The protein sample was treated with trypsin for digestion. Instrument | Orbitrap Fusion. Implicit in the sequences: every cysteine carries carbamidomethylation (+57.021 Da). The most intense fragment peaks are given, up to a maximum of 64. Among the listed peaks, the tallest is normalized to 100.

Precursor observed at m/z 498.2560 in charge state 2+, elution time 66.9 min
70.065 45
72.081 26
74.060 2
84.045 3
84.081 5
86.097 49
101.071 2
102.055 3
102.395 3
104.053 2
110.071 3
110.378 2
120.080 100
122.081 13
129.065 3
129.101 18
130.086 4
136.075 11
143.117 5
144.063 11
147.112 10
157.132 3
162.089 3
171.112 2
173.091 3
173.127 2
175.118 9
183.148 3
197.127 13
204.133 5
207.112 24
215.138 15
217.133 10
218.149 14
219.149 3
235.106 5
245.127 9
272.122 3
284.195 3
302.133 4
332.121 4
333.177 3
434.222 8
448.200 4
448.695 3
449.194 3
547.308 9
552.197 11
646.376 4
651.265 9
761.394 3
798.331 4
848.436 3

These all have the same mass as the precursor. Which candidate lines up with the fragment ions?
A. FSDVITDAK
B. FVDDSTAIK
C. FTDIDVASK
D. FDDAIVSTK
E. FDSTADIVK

A - FSDVITDAK. b and y ions that find a matching peak: 10 for A, 2 for B, 2 for C, 2 for D and 3 for E.

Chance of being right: 99%
Matched peaks: 147.112 [y1] | 218.149 [y2] | 333.177 [y3] | 434.222 [y4] | 547.308 [y5] | 646.376 [y6] | 761.394 [y7] | 848.436 [y8] | 235.106 [b2] | 449.194 [b4] | 129.101 [y1-H2O] | 130.086 [y1-NH3] | 332.121 [b3-H2O] | 207.112 [a2] | 197.127 [int(IT-H2O)] | 215.138 [int(IT)] | 302.133 [int(SDV)] | 72.081 [immonium V] | 74.060 [immonium T] | 84.081 [immonium K-NH3] | 86.097 [immonium L/I] | 120.080 [immonium F]